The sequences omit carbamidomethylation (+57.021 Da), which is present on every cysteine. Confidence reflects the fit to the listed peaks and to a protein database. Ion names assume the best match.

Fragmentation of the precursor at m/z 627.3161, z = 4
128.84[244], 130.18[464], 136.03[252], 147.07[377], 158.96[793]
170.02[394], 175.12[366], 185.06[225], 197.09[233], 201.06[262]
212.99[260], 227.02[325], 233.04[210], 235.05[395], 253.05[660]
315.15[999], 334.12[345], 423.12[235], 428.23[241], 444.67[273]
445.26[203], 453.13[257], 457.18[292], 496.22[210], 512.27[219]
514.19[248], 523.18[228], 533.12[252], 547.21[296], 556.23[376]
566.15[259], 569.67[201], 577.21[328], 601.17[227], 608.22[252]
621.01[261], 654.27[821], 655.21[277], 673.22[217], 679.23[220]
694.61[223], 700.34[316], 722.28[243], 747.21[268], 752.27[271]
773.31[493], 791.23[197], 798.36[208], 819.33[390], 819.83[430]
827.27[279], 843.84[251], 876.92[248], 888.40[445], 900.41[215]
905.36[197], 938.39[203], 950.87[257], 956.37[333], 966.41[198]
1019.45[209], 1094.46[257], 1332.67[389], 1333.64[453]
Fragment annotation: y1 +K (147.07) | y3 +PA (315.15) | y4 +I (428.23) | y6 +PE (654.27) | y8 +PH (888.40) | y8^2 (444.67) | y12 (1332.67) | y15^2 +ESH (843.84) | y16^2 +L (900.41) | y17^2 +T (950.87) | b2 +WM(+15.99) (334.12) | y2-NH3 (201.06) | b9-H2O (1019.45) | b17-H2O^2 (966.41) | Imm-Y (136.03) | Imm-W (158.96) | y6 M+1 (655.21)
Match: WM(+15.99)TTATLESHPYLAPHPEIPAK (99%)
PTMs: oxidation on M2 | Formula: C115H172N28O33S | Calculated monoisotopic mass: 2505.2362 Da | Mass error: -0.4 ppm | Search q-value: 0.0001 | Protein match: YcaO domain-containing protein (Tery_2355, Q112J9) | Location: 657-678 | Observed mass: 2505.235 Da

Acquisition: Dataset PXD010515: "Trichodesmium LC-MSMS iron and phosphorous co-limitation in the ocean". The sample comes from Trichodesmium erythraeum IMS101. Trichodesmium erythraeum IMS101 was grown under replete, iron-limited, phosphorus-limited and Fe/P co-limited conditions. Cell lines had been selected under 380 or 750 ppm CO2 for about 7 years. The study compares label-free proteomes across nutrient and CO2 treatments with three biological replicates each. Cleavage enzyme: trypsin. Note that the instrument was Orbitrap Fusion. Fragments were measured at unit resolution, so match them within 0.5 m/z.